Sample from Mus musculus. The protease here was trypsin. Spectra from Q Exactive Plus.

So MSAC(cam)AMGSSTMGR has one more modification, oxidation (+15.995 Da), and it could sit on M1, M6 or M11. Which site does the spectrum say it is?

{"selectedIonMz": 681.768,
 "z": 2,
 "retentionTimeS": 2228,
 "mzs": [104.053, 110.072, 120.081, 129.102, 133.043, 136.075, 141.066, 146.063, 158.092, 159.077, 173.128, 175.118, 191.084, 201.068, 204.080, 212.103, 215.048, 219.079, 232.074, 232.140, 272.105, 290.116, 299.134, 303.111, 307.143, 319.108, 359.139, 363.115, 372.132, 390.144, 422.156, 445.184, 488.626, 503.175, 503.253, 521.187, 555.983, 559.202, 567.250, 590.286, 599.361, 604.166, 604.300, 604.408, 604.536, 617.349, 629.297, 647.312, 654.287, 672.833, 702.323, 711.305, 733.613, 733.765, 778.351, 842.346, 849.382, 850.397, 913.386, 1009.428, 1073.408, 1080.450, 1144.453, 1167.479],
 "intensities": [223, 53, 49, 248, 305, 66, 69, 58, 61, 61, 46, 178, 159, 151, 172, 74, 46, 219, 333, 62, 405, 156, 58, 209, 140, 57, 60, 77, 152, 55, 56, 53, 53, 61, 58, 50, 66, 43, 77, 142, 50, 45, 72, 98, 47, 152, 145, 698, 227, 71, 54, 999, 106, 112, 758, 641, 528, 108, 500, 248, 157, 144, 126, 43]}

The modification is located at M11, i.e. MSAC(cam)AMGSSTM(ox)GR. Ion evidence (y5 at 567.250, y6 at 654.287 and y7 at 711.305) fits M11, not M6. The ions y7 at 711.305, y8 at 842.346 and y9 at 913.386 fit M11 and not M1.

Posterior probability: 0.99
Identified fragments:
175.118  y1
232.140  y2
567.250  y5
654.287  y6
711.305  y7
842.346  y8
913.386  y9
1073.408  y10
1144.453  y11
219.079  b2
290.116  b3
521.187  b5
158.092  y1-NH3
503.253  y5-CH4SO
590.286  y6-CH4SO
647.312  y7-CH4SO
778.351  y8-CH4SO
849.382  y9-CH4SO
1080.450  y11-CH4SO
1167.479  y12-CH4SO
201.068  b2-H2O
272.105  b3-H2O
503.175  b5-H2O
191.084  a2
141.066  int SA-H2O
159.077  int SA
204.080  int AC(cam)-CO
232.074  int AC(cam)
303.111  int AC(cam)A
319.108  int SAC(cam)
363.115  int C(cam)AM
390.144  int SAC(cam)A
104.053  imm. M
133.043  imm. C(cam)